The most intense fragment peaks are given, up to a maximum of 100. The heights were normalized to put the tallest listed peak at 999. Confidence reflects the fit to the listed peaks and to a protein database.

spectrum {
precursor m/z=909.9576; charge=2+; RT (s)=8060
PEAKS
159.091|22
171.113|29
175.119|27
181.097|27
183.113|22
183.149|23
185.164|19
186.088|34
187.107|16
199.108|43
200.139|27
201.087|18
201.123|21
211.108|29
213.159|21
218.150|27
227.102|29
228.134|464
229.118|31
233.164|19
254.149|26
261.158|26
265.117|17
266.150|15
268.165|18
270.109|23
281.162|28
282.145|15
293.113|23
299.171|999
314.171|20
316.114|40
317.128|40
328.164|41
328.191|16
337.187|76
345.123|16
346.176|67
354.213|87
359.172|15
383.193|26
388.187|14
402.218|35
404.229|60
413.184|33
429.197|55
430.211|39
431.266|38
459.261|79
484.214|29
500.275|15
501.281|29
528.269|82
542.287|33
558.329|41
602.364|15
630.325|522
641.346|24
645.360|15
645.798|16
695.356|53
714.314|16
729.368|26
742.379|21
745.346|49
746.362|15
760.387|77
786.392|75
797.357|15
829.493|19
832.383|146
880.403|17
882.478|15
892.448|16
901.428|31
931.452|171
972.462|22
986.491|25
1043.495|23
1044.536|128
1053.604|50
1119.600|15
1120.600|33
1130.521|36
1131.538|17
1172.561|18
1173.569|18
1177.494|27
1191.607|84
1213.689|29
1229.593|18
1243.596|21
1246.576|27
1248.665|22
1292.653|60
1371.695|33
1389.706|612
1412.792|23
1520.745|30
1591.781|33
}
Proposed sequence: INAMPTFIVSDPEWAK
Estimated confidence: 99%
Also possible: n/a
Modified residues: none | Molecular formula: C84H127N19O24S | Calculated monoisotopic mass: 1817.9022 Da | Share of listed intensity explained: 73% | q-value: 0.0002 | From protein: Myo-inositol-1-phosphate synthase GAPDH-like domain-containing protein (aq_1763, O67641) | Precursor neutral mass: 1817.901 Da | Specificity: one end was not made by the enzyme | Order not fixed by the main ion series: I1-N2, P12-E13, A15-K16
Explained peaks: 159.09: W immonium; 171.11: internal PT-CO; 181.10: internal PT-H2O; 185.16: internal IV-CO; 186.09: internal NA; 187.11: internal VS; 199.11: internal PT; 200.14: a2; 201.12: y2-NH3; 211.11: b2-NH3; 213.16: internal IV; 218.15: y2; 227.10: internal PE; 228.13: b2; 233.16: internal FI-CO; 261.16: internal FI; 281.16: b3-H2O; 282.15: b3-NH3; 299.17: b3; 317.13: internal NAM; 328.16: internal PTF-H2O; 346.18: internal PTF; 402.22: a4; 404.23: y3; 413.18: b4-NH3; 430.21: b4; 459.26: internal PTFI; 558.33: internal PTFIV; 630.33: y5; 645.36: internal PTFIVS; 695.36: y12^2; 745.35: y6; 832.38: y7; 931.45: y8; 1044.54: y9; 1172.56: b11-NH3; 1173.57: b11-NH3+i; 1191.61: y10; 1292.65: y11; 1371.70: y12-H2O; 1389.71: y12; 1520.75: y13; 1591.78: y14

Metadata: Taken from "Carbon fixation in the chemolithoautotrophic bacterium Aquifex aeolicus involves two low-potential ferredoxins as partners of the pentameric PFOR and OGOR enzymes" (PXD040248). Source organism: Aquifex aeolicus. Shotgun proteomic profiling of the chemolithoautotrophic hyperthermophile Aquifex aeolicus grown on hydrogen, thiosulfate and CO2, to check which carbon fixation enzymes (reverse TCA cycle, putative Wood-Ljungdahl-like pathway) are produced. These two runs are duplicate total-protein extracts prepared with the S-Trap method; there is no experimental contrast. Conditions of this sample: strain: VF5; material: cells; medium: SME mineral medium with thiosulfate under H2/CO2; time: late exponential phase; extract: total protein extract (5% SDS), S-Trap digestion. The digestion used trypsin. For these measurements the instrument was Q Exactive and fragmentation was done by HCD.